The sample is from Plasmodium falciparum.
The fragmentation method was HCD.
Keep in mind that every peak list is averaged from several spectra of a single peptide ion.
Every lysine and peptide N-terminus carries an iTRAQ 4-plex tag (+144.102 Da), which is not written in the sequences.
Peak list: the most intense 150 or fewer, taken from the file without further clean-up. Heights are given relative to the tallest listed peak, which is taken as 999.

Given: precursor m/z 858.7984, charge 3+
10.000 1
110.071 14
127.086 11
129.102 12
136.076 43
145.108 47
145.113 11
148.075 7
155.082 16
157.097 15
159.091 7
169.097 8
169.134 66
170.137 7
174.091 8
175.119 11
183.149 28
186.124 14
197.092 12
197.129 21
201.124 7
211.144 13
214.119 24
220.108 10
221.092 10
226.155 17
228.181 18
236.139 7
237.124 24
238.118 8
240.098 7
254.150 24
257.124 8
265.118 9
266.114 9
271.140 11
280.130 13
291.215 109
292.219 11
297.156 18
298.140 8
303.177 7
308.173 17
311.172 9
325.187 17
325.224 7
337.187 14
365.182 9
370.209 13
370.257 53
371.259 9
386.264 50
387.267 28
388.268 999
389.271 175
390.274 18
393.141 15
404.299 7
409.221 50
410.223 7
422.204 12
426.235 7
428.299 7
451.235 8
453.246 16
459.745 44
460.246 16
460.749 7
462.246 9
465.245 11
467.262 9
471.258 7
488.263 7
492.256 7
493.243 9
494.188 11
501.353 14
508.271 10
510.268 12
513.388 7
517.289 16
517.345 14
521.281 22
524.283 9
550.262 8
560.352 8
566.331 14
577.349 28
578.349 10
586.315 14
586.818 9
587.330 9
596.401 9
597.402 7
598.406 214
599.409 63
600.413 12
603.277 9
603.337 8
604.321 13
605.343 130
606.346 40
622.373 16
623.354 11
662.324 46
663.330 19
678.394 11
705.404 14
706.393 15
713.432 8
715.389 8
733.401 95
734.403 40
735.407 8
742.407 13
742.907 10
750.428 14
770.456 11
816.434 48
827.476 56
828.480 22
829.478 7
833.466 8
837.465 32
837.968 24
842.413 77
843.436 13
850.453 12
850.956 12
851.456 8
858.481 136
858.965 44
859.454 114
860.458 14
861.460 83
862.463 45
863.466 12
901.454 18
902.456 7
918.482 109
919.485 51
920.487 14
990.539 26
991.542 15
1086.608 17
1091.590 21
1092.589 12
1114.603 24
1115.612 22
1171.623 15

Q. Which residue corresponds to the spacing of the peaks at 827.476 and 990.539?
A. Observed difference: 163.063. Matching residue: tyrosine (Y). Residue mass: 163.063.

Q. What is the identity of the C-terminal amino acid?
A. K, lysine.

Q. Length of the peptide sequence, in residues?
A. The peptide is 22 residues long.

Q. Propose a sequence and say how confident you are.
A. YTPVQQGPVGVNVTYGGDPIPK
Confidence in the match: 99%

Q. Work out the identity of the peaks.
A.
388.27 → y2+
598.41 → y4+
389.27 → y2+ isotope
605.34 → b4+
918.48 → b7+
291.22 → y1+
733.40 → b5+
861.46 → b6+
169.13 → int. PV-CO
599.41 → y4+ isotope
827.48 → y7+
370.26 → y2-H2O+
919.49 → b7+ isotope
409.22 → b2+
145.11 → whole tag
862.46 → b6+ isotope
136.08 → immonium Y
734.40 → b5+ isotope
606.35 → b4+ isotope
183.15 → int. PI-CO
577.35 → a4+
990.54 → y8+
1114.60 → b9+
254.15 → int. GPV
214.12 → int. VN
237.12 → int. TY-CO
1115.61 → b9+ isotope
828.48 → y7+ isotope
1091.59 → y9+
197.13 → int. PV
390.27 → y2+ 2nd isotope
901.45 → b7-NH3+
308.17 → b1+
1086.61 → a9+
325.19 → int. PVQ
155.08 → int. GP
453.25 → int. PVQQ
393.14 → int. YGGD
1171.62 → b10+
991.54 → y8+ isotope
157.10 → int. VG
566.33 → int. PVGVNV
705.40 → a5+
501.35 → y3+
186.12 → y2-NH3++
920.49 → b7+ 2nd isotope
211.14 → int. PI
370.21 → int. VGVN
600.41 → y4+ 2nd isotope
129.10 → int. VG-CO
863.47 → b6+ 2nd isotope
510.27 → int. PVQQG
1092.59 → y9+ isotope
770.46 → y6+
292.22 → y1+ isotope
271.14 → int. GVN
127.09 → int. GP-CO
221.09 → int. YG
578.35 → a4+ isotope
587.33 → b4-H2O+
371.26 → y2-H2O+ isotope
467.26 → int. PVGVN
311.17 → int. GPVG
265.12 → int. TY
715.39 → b5-H2O+
257.12 → int. QQ
735.41 → b5+ 2nd isotope
713.43 → y5+
833.47 → a6+
488.26 → b3-H2O+
410.22 → b2+ isotope
902.46 → b7-NH3+ isotope
170.14 → int. PV-CO isotope
201.12 → int. VT
829.48 → y7+ 2nd isotope
426.24 → int. TPVQ

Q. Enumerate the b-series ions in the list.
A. b1, b2, b4, b5, b6, b7, b9 and b10.

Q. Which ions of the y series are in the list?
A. y1, y2, y3, y4, y5, y6, y7, y8 and y9.

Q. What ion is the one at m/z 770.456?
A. m/z 770.456 corresponds to y6+, i.e. the last 6 residues (GDPIPK), charge 1+.